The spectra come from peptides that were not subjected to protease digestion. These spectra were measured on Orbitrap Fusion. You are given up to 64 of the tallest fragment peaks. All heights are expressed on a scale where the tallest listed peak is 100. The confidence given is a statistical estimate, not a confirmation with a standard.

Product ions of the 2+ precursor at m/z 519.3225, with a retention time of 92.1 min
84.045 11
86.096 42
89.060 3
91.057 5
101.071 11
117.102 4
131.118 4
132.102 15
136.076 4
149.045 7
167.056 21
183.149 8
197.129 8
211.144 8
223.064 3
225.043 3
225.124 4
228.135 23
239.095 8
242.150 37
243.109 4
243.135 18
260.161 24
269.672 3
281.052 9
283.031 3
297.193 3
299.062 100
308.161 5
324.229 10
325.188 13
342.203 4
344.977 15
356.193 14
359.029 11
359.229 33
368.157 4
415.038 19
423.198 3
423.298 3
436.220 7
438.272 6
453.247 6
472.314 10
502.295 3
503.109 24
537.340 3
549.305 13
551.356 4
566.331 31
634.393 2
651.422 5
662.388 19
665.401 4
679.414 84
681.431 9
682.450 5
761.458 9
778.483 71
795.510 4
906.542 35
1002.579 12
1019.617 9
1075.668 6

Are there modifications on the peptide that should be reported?
No.

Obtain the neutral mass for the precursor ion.
With 1.00728 as the proton mass, (m/z − 1.00728) × 2 = 1036.630 Da.

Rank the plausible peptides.
LQNPIIVQL (0.99)

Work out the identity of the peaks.
m/z 84.045: imm. Q-NH3
m/z 86.096: imm. L/I
m/z 101.071: imm. Q
m/z 132.102: y1
m/z 183.149: int. PI-CO
m/z 211.144: int. PI
m/z 225.124: b2-NH3
m/z 228.135: int. VQ
m/z 242.150: b2
m/z 243.109: int. QN
m/z 243.135: y2-NH3
m/z 260.161: y2
m/z 324.229: int. PII
m/z 325.188: int. NPI
m/z 342.203: y3-NH3
m/z 356.193: b3
m/z 359.229: y3
m/z 423.298: int. PIIV
m/z 436.220: b4-NH3
m/z 438.272: int. NPII
m/z 453.247: b4
m/z 472.314: y4
m/z 549.305: b5-NH3
m/z 551.356: int. PIIVQ
m/z 566.331: b5
m/z 651.422: a6
m/z 662.388: b6-NH3
m/z 679.414: b6
m/z 682.450: y6
m/z 761.458: b7-NH3
m/z 778.483: b7
m/z 906.542: b8

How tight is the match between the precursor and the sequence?
The computed m/z is 519.3213; the error is therefore +2.3 ppm.

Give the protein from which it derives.
Structural maintenance of chromosomes flexible hinge domain-containing protein 1 (SMCHD1, A6NHR9), residues 1277 to 1285.